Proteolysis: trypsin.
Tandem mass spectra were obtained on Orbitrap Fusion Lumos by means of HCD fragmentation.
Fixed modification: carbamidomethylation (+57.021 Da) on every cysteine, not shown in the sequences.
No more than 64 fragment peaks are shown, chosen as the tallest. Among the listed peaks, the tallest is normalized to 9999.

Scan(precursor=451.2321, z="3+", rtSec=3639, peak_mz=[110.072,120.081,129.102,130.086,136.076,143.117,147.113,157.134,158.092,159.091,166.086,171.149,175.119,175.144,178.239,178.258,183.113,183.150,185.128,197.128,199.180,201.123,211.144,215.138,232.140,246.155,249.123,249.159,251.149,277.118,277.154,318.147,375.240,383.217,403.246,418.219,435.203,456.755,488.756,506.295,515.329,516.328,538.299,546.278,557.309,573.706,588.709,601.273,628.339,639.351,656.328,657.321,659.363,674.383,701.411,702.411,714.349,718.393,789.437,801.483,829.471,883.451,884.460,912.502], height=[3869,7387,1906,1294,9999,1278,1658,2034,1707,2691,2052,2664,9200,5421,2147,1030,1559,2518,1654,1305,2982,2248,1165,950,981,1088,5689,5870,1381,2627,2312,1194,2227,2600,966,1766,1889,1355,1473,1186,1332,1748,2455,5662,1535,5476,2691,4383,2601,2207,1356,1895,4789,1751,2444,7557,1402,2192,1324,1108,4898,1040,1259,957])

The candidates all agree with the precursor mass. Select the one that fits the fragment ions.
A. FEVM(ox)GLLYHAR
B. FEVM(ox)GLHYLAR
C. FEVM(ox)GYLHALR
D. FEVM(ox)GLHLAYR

Answer: A

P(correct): 0.99
Assignments: 110.072 [imm H], 120.081 [imm F], 136.076 [imm Y], 158.092 [y(1)-NH3], 175.119 [y(1)], 246.155 [y(2)], 249.123 [a(2)], 277.118 [b(2)], 318.147 [internal M(ox)GL], 383.217 [y(3)], 456.755 [y(8)-CH4SO(2+)], 488.756 [y(8)(2+)], 506.295 [y(9)-CH4SO(2+)], 538.299 [y(9)(2+)], 546.278 [y(4)], 659.363 [y(5)], 829.471 [y(7)], 912.502 [y(8)-CH4SO]